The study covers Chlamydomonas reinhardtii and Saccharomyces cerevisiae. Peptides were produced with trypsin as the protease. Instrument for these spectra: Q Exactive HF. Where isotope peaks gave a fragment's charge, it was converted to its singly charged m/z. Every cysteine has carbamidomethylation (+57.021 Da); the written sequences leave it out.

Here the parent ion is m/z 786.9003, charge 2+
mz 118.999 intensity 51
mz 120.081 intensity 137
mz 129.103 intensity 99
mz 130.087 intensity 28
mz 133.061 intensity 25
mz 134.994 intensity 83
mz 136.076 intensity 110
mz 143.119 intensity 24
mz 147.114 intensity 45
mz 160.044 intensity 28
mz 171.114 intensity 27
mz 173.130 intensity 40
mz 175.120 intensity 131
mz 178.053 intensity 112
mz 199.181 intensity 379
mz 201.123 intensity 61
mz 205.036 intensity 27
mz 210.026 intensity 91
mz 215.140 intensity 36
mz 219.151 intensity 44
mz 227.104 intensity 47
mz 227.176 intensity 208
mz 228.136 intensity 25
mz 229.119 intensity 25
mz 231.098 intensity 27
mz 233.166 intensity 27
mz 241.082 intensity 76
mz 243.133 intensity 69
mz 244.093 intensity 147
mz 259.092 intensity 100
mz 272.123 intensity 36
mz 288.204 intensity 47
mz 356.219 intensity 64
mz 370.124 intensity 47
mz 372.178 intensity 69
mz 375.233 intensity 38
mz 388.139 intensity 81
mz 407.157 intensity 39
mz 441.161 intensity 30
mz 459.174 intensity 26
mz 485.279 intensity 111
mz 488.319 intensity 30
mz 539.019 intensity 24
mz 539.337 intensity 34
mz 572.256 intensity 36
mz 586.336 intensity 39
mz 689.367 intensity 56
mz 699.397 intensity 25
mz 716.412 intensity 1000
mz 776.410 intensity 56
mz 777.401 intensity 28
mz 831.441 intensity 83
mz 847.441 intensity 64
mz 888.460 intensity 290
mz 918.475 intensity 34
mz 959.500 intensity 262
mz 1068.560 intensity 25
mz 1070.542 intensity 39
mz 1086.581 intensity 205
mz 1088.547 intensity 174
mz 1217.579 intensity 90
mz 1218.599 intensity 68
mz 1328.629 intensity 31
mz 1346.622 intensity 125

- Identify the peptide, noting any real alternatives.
  IIEEEAGDPMSILR
Match confidence: very strong, 99%

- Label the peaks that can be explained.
  175.120 [y1], 288.204 [y2], 488.319 [y4], 716.412 [y6], 831.441 [y7], 888.460 [y8], 959.500 [y9], 1088.547 [y10], 1217.579 [y11], 1346.622 [y12], 227.176 [b2], 356.219 [b3], 1070.542 [y10-H2O], 1328.629 [y12-H2O], 199.181 [a2], 173.130 [internal SI-CO], 201.123 [internal SI], 215.140 [internal IE-CO], 231.098 [internal EE-CO], 241.082 [internal EE-H2O], 243.133 [internal IE], 244.093 [internal AGD], 259.092 [internal EE], 370.124 [internal EEE-H2O], 372.178 [internal IEE], 388.139 [internal EEE], 459.174 [internal EEEA]